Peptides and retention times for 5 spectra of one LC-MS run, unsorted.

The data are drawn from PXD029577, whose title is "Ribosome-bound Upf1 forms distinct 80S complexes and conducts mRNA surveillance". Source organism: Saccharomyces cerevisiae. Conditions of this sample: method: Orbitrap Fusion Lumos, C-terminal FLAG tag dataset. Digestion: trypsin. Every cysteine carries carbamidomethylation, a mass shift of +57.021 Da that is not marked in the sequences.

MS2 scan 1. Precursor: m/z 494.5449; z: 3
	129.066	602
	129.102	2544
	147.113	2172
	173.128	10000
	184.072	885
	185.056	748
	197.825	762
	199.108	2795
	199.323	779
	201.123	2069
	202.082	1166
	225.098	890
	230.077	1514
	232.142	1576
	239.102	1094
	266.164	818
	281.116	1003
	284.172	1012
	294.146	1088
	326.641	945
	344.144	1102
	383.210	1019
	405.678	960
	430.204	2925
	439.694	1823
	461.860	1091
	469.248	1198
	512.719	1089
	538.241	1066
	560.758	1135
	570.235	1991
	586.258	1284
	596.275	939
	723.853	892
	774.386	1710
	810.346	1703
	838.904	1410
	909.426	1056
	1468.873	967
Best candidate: NDLDDVSHYEM(ox)K (confident)
Ion assignments:
129.102  y1-18
147.113  y1
202.082  a2
230.077  b2
294.146  y2
344.144  internal DLD
405.678  y6^2+
439.694  b8-18^2+
512.719  y8^2+
538.241  y9-64^2+
570.235  y9^2+
586.258  y4
810.346  y6
909.426  y7
Elution time: 25.4 minutes

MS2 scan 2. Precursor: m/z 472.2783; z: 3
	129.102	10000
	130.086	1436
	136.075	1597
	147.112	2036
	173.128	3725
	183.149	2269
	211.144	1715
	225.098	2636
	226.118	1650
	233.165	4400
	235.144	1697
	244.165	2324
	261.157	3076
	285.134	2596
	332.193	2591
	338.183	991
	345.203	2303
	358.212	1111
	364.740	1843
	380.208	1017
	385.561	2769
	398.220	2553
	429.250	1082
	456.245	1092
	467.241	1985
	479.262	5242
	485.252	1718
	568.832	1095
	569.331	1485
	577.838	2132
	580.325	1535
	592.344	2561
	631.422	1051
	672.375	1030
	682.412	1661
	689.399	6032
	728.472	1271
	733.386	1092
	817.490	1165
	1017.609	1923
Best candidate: LFHSIKPLFANK (confident)
Ion assignments:
129.102  y1-18
130.086  y1-17
147.112  y1
183.149  internal PL-28
211.144  internal PL
225.098  internal HS
233.165  a2
261.157  b2
285.134  internal FH
332.193  y3
338.183  internal HSI
345.203  y6^2+
358.212  internal PLF
380.208  b3-18
385.561  y10^3+
398.220  b3
429.250  internal PLFA
467.241  b4-18
479.262  y4
485.252  b4
568.832  b10-18^2+
569.331  b10-17^2+
577.838  b10^2+
580.325  b5-18
592.344  y5
672.375  y6-17
689.399  y6
817.490  y7
1017.609  y9
Elution time: 32.7 minutes

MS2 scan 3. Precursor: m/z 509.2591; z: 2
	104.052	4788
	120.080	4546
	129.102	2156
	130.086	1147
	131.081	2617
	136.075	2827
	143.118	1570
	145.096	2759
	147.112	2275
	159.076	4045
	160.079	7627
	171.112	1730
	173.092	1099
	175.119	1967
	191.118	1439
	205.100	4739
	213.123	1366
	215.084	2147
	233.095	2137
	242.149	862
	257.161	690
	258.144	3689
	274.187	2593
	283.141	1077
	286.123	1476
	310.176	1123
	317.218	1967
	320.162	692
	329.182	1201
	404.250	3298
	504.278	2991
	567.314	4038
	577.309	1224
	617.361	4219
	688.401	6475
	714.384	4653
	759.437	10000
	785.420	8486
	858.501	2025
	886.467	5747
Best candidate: MTAFYSGIK (confident)
Ion assignments:
104.052  imm(M)
120.080  imm(F)
129.102  y1-18
130.086  y1-17
136.075  imm(Y)
143.118  internal GI-28
145.096  internal TA-28
147.112  y1
171.112  internal GI
173.092  internal TA
205.100  a2
215.084  b2-18
233.095  b2
258.144  internal SGI
286.123  b3-18
317.218  y3
320.162  internal TAF
404.250  y4
567.314  y5
714.384  y6
785.420  y7
886.467  y8
Elution time: 33.3 minutes

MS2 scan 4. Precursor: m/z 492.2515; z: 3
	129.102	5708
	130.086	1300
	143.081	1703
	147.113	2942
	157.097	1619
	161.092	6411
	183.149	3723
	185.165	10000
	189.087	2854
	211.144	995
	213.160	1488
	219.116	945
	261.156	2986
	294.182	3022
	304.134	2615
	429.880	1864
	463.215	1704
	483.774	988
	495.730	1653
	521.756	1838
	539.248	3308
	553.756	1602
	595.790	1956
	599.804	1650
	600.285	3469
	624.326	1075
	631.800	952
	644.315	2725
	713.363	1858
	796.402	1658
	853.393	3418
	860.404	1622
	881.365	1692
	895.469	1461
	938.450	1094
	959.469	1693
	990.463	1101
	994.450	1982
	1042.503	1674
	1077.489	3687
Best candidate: VIGVM(ox)VM(ox)IHSDNK (confident)
Ion assignments:
129.102  y1-18
130.086  y1-17
147.113  y1
185.165  a2
213.160  b2
261.156  y2
304.134  internal GVM(ox)
463.215  y4
521.756  y9-64^2+
553.756  y9^2+
599.804  y11-64^2+
600.285  y5
631.800  y11^2+
713.363  y6
796.402  y7-64
860.404  y7
895.469  y8-64
959.469  y8
1042.503  y9-64
Elution time: 26.5 minutes

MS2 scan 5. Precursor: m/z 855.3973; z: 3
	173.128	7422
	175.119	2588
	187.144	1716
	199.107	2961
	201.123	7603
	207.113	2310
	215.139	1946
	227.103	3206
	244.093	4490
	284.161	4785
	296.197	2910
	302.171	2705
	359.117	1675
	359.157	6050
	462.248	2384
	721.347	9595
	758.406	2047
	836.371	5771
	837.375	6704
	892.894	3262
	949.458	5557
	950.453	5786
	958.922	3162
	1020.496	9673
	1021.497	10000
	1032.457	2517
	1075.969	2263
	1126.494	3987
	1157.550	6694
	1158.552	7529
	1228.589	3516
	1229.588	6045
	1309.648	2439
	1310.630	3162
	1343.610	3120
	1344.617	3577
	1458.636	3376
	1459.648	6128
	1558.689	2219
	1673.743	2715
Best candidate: LSITSFDQDVDDAHAIDQMTWR (confident)
Ion assignments:
173.128  a2
175.119  y1
201.123  b2
284.161  internal SIT-18
296.197  b3-18
302.171  internal SIT
359.117  internal DQD
462.248  y3
721.347  y5
836.371  y6
949.458  y7
950.453  y7 isotope
1020.496  y8
1021.497  y8 isotope
1157.550  y9
1158.552  y9 isotope
1228.589  y10
1343.610  y11
1344.617  y11 isotope
1458.636  y12
Elution time: 49.3 minutes